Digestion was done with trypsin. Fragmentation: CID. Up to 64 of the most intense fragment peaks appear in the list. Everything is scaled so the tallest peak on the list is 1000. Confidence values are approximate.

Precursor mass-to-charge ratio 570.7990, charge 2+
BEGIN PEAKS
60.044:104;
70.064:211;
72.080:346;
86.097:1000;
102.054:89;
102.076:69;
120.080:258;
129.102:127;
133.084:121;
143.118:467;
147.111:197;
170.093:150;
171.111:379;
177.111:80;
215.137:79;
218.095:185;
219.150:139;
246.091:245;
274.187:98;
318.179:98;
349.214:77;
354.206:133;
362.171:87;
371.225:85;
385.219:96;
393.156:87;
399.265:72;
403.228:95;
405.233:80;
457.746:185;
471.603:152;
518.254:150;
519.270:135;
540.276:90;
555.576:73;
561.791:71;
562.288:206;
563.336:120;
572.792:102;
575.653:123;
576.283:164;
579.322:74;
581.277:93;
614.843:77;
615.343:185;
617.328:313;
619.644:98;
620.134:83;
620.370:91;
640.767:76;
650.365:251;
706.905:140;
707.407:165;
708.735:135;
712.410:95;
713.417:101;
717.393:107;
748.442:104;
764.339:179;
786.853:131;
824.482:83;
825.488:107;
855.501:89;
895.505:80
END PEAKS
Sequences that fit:
1. NMFQMTIKK | low, 45%
Observed mass: 1139.583 Da
Fragment matches: 86.097 L/I immonium, 120.080 F immonium, 246.091 b2, 562.288 parent-NH3++, 147.111 y1, 218.095 a2, 129.102 y1-H2O, 748.442 y6, 620.370 y5, 393.156 b3, 895.505 y7, 561.791 parent-H2O++